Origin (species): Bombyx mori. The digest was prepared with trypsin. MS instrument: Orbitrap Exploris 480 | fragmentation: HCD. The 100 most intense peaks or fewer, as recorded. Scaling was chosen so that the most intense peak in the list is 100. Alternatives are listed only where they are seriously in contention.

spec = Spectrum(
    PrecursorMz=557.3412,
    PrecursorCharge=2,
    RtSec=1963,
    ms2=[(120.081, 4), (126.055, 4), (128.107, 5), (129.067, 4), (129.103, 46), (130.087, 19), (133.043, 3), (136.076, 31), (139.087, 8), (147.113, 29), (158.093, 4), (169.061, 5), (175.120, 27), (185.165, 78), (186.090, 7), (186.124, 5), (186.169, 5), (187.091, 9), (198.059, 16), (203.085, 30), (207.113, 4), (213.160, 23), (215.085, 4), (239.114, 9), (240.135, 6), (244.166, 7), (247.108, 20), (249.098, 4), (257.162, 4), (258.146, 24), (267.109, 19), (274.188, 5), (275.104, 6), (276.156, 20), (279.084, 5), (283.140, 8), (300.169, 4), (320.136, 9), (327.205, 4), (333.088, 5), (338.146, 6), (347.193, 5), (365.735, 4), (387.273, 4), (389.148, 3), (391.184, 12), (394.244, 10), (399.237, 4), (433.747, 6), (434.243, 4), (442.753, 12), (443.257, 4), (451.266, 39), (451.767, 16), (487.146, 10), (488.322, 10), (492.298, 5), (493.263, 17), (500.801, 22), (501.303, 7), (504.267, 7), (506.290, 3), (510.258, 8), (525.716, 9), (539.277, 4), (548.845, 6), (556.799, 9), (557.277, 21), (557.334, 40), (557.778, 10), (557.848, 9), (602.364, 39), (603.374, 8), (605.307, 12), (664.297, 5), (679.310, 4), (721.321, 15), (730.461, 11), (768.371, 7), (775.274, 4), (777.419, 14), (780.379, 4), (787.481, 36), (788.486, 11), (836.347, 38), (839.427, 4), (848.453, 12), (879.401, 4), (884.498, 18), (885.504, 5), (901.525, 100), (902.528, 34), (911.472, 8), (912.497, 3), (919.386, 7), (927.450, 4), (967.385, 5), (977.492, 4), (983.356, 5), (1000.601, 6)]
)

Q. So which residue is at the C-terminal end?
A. That is arginine (R).

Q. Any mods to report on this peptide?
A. The answer is no.

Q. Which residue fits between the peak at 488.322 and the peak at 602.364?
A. Gap: 114.042 | Match: asparagine (N) | Residue mass: 114.043

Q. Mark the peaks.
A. y1 +R at 175.120, y2 +V at 274.188, y3 +I at 387.273, y4 +T at 488.322, y5 +N at 602.364, y6 +K at 730.461, y6^2+ at 365.735, y7 +G at 787.481, y7^2+ at 394.244, y8 +N at 901.525, y8^2+ at 451.266, y9 +V at 1000.601, y9^2+ at 500.801, b2 +LV at 213.160, b3 +N at 327.205, y1-17 at 158.093, y2-17 at 257.162, y8-17 at 884.498, y8-17^2+ at 442.753, a2 at 185.165, int(GK) at 186.124, int(NGK) at 300.169, int(VNGK) at 399.237, a2 isotope at 186.169, y8-17^2+ isotope at 443.257, y8^2+ isotope at 451.767, y9^2+ isotope at 501.303, y7 isotope at 788.486, y8-17 isotope at 885.504, y8 isotope at 902.528

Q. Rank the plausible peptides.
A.
#1 LVNGKNTIVR	99%
Looks chimeric with: HEAPGIYAEK (2+, m/z 557.78): y1 at 147.113, b2 at 267.109, y2 at 276.156, b3 at 338.146, y3 at 347.193, y4 at 510.258, b6 at 605.307, b7 at 768.371, y7 at 777.419, y8 at 848.453, y9 at 977.492